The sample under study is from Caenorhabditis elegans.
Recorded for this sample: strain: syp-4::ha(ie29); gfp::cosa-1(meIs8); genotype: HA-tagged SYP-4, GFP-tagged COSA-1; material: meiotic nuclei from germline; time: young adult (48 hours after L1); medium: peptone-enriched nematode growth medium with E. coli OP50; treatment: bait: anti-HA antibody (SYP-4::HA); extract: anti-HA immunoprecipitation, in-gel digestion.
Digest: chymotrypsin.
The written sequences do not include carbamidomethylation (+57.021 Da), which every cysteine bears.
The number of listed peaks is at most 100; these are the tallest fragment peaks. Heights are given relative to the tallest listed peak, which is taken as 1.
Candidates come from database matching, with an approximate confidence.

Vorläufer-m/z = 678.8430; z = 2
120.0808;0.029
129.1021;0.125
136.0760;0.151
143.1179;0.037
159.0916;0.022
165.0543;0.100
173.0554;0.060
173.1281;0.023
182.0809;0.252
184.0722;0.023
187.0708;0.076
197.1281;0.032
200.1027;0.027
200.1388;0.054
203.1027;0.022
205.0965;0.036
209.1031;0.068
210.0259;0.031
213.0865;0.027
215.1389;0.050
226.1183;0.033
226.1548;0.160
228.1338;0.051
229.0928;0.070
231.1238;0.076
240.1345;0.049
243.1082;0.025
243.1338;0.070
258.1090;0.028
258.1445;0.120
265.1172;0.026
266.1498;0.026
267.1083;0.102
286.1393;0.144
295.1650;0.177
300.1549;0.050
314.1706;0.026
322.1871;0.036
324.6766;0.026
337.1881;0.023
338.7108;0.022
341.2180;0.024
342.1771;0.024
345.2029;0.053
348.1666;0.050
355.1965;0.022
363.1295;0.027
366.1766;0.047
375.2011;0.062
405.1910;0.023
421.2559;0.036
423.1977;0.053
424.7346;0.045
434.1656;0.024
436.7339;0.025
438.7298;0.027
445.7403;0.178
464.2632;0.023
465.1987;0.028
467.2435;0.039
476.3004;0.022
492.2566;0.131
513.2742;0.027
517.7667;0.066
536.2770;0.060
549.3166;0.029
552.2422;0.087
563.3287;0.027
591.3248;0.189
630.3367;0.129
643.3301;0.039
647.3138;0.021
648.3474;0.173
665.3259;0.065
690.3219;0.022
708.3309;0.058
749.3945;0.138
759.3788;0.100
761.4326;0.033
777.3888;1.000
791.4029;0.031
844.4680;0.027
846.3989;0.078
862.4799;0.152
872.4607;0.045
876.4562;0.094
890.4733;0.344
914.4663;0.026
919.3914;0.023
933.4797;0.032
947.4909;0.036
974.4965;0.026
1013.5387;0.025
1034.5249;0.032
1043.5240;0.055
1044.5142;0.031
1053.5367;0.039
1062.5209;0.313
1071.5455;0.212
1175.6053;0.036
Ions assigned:
m/z 182.0809: y1
m/z 295.1650: y2
m/z 846.3989: y7
m/z 974.4965: y8
m/z 1071.5455: y9
m/z 536.2770: y9(2+)
m/z 173.0554: b2
m/z 286.1393: b3
m/z 648.3474: b6
m/z 324.6766: b6(2+)
m/z 777.3888: b7
m/z 876.4562: b8
m/z 438.7298: b8(2+)
m/z 933.4797: b9
m/z 467.2435: b9(2+)
m/z 1062.5209: b10
m/z 1175.6053: b11
m/z 1053.5367: y9-H2O
m/z 630.3367: b6-H2O
m/z 759.3788: b7-H2O
m/z 1044.5142: b10-H2O
m/z 258.1445: a3
m/z 749.3945: a7
m/z 1034.5249: a10
m/z 187.0708: int. GE
m/z 215.1389: int. EL-CO
m/z 226.1548: int. PK
m/z 243.1338: int. EL
m/z 267.1083: int. HE
m/z 300.1549: int. GEL
m/z 348.1666: int. HEV-H2O
m/z 366.1766: int. HEV
m/z 423.1977: int. HEVG
m/z 476.3004: int. IPKH
m/z 492.2566: int. PKHE
m/z 591.3248: int. PKHEV
m/z 136.0760: Y immonium
Best candidate: DGIPKHEVGELY
Match probability: 0.99
PTMs: none
Elemental formula: C61H93N15O20
Calculated mass: 1355.6721 Da
Intensity explained: 60%
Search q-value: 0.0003
Species: Caenorhabditis elegans
Neutral mass: 1355.671 Da
Order not fixed by the main ion series: D1-G2